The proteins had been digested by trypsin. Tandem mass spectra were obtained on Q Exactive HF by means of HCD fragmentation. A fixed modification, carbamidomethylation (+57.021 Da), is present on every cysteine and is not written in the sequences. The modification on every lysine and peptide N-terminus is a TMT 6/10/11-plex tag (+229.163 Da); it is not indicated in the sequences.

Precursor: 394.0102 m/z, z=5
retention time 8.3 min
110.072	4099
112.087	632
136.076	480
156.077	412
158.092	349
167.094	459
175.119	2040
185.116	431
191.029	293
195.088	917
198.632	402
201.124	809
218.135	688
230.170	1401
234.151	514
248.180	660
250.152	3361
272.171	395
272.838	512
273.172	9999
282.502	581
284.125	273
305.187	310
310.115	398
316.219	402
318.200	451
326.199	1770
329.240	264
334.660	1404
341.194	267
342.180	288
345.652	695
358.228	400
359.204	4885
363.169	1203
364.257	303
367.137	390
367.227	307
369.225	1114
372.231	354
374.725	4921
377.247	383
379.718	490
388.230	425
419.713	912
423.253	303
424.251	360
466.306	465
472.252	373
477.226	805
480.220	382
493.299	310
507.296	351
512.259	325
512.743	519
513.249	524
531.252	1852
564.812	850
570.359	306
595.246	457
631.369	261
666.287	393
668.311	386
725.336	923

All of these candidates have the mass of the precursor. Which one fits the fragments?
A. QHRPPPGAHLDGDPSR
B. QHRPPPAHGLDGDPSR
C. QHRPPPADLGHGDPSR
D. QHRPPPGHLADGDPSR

QHRPPPADLGHGDPSR (C).

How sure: almost certain, 99%
Peak identities:
175.119  y1
359.204  y3
531.252  y5
668.311  y6
334.660  y6^2
725.336  y7
363.169  y7^2
419.713  y8^2
477.226  y9^2
512.743  y10^2
358.228  b1
326.199  b3^2
374.725  b4^2
250.152  b4^3
423.253  b5^2
282.502  b5^3
507.296  b7^2
564.812  b8^2
158.092  y1-NH3
341.194  y3-H2O
342.180  y3-NH3
167.094  int. GH-CO
195.088  int. GH
284.125  int. PAD
310.115  int. HGD
367.137  int. GHGD
110.072  imm H
112.087  imm R-NH3
230.170  intact tag
513.249  y10^2 isotope